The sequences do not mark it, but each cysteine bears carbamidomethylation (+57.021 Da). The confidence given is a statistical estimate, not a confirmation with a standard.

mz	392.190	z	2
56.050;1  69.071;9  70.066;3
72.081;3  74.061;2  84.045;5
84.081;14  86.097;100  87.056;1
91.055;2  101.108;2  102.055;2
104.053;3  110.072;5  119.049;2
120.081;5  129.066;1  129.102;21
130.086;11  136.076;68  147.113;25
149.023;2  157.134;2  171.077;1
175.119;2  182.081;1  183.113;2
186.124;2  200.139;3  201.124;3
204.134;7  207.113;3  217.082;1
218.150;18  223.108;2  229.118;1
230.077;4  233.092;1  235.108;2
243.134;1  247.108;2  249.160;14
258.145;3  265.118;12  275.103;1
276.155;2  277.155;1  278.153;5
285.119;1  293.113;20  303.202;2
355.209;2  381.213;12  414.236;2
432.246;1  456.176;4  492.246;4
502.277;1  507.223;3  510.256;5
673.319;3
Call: LYGGDMK (0.75)
Precursor neutral mass: 782.365 Da
Peak identities:
m/z 147.113: y1
m/z 278.153: y2
m/z 507.223: y5
m/z 277.155: b2
m/z 129.102: y1-H2O
m/z 130.086: y1-NH3
m/z 249.160: a2
m/z 230.077: int. GGD
m/z 84.081: immonium K-NH3
m/z 86.097: immonium L/I
m/z 101.108: immonium K
m/z 104.053: immonium M
m/z 136.076: immonium Y

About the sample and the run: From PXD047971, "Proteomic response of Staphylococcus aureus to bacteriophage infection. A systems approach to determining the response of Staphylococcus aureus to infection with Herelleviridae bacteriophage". Sample source (organism): Staphylococcus aureus. Sample conditions: strain: SA191REV (sequence type 239); material: cells; medium: LB. Protease used: trypsin. Data acquired on Q Exactive HF.